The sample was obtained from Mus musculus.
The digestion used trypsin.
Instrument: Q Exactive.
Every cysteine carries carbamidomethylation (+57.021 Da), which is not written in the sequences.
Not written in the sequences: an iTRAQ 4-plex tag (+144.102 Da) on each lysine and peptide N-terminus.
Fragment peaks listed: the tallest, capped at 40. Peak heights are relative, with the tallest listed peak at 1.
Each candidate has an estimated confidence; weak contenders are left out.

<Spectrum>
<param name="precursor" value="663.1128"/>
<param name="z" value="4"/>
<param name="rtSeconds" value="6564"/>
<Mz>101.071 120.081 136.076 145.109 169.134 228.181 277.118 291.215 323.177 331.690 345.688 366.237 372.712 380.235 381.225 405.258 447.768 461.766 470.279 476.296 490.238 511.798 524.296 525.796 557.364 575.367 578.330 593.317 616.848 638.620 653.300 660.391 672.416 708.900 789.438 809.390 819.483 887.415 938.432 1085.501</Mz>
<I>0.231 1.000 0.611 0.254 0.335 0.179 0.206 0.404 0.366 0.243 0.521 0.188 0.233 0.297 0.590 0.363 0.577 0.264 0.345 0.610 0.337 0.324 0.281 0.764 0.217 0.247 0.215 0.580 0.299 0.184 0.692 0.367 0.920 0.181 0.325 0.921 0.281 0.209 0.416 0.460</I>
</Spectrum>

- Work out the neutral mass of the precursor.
  Take the m/z, subtract 1.00728, multiply what remains by 4, and you get 2648.422 Da.

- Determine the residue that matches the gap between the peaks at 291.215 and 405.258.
  Observed difference: 114.043. Matching residue: asparagine (N). Residue mass: 114.043.

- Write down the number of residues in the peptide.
  18 residues long.

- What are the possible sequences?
  GKTPSYQLS[Phospho]PMKFPVANK
How sure: 95%

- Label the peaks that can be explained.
  120.08 → Imm-F
525.80 → b7++
136.08 → Imm-Y
476.30 → y3
291.22 → y1
660.39 → y9++
405.26 → y2
616.85 → b9-H3PO4++
380.24 → b5++
819.48 → y6
461.77 → b6++
145.11 → tag ion
101.07 → Imm-Q
557.36 → b3-H2O
638.62 → precursor-H3PO4++++

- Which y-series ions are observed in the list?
  y1, y2, y3, y6 and y9.

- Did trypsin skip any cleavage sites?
  2, C-terminal to K2 and K12.

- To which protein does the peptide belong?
  Nibrin (Nbn, Q9R207), residues 425 to 442.

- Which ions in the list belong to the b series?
  b5, b6 and b7.